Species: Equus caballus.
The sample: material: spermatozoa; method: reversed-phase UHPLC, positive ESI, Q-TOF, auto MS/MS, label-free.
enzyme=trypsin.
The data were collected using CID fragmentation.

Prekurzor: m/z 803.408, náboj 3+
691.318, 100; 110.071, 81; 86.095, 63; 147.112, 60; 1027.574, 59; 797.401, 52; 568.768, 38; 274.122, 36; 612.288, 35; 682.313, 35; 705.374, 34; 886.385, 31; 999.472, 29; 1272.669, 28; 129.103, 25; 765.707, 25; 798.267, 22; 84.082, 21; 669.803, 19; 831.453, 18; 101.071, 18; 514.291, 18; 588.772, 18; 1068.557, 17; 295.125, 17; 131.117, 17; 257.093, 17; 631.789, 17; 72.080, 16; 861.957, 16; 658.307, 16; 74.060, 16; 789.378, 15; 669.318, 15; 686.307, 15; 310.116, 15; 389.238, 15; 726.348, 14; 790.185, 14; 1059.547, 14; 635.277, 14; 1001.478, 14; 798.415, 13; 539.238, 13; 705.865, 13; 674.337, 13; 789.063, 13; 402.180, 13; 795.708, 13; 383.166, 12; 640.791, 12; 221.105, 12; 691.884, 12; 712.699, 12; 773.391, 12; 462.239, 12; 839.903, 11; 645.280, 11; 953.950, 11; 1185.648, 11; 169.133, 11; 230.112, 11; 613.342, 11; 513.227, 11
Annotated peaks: 147.112 (y1 +K), 74.060 (y1²⁺), 389.238 (y3 +LE), 831.453 (y7), 1027.574 (y9 +PV), 514.291 (y9²⁺), 1185.648 (y11 +GT), 1272.669 (y12 +S), 705.374 (y13²⁺ +H), 861.957 (y16²⁺ +EAL), 765.707 (y20³⁺), 274.122 (b2 +LC(+57.02)), 402.180 (b3 +Q), 539.238 (b4 +H), 686.307 (b5 +F), 886.385 (b7 +EA), 999.472 (b8 +L), 568.768 (b9²⁺ +H), 612.288 (b10²⁺ +S), 640.791 (b11²⁺ +G), 691.318 (b12²⁺ +T), 789.378 (b14²⁺ +PV), 839.903 (b15²⁺ +T), 953.950 (b17²⁺ +NN), 129.103 (y1-H2O), 631.789 (b11-H2O²⁺), 682.313 (b12-H2O²⁺), 1001.478 (b18-H2O²⁺), 658.307 (a5), 797.401 (parent-H2O³⁺), 383.166 (HSGT internal), 72.080 (imm V), 86.095 (imm L/I), 101.071 (imm Q), 110.071 (imm H)
Top candidate: LC(+57.02)QHFEALHSGTPVTNNLLEK (99%)
Modified residues: carbamidomethylation on C2; Calculated mass: 2407.1954 Da; Explained intensity: 71%; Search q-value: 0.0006; Protein's organism: Equus caballus; Order not shown by the fragments: E6-A7, P13-V14, L19-E20